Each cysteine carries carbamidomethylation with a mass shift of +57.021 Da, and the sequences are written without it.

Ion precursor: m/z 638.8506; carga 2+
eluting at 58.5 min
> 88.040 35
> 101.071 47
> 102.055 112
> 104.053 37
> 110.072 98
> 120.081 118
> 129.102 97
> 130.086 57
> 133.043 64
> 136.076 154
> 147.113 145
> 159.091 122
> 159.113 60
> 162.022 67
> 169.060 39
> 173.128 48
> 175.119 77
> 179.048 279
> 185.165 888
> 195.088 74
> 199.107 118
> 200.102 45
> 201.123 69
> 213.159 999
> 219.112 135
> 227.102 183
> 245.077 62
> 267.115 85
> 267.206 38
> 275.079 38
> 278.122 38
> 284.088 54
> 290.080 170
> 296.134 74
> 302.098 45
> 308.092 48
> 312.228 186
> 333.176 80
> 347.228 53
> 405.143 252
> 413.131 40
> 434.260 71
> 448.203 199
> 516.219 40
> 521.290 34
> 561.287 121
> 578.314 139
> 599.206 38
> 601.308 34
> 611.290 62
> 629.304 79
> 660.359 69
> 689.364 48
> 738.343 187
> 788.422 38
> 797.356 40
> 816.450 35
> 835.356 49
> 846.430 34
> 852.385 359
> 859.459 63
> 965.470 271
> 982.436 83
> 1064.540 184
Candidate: VLVLNCGSSSIK
Probability: 35%
Runners-up: VLVINCGSSSLK - 35%; VLVLNCGSSSLK - 20%
Annotation (first sequence): 129.102 -> y1-H2O+; 130.086 -> y1-NH3+; 133.043 -> imm C(cam); 147.113 -> y1+; 173.128 -> int. SI-CO; 185.165 -> a2+; 201.123 -> int. SI; 213.159 -> b2+; 275.079 -> int. NC; 312.228 -> b3+; 347.228 -> y3+; 434.260 -> y4+; 521.290 -> y5+; 561.287 -> y6-NH3+; 578.314 -> y6+; 738.343 -> y7+; 835.356 -> y8-NH3+; 852.385 -> y8+; 965.470 -> y9+; 1064.540 -> y10+

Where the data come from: Multi-omics study (metagenomics, metatranscriptomics, metabolomics and metaproteomics) of fecal microbiomes from people with Parkinson's disease, people with idiopathic REM sleep behaviour disorder (a prodrome of Parkinson's disease) and healthy controls. These runs are label-free metaproteomics of stool samples, aimed at functional differences of the gut microbiome between the groups. Fecal proteins reduced (DTT), alkylated (iodoacetamide), SP3 bead clean-up, trypsin digestion, two peptide elution fractions; nanoLC on Acclaim PepMap C18 coupled via TriVersa NanoMate to Q Exactive HF, full MS 350-1550 m/z at 120,000 resolution, label-free. Sample conditions: organism: human gut metagenome; material: feces. The digestion used trypsin. MS used: Q Exactive HF.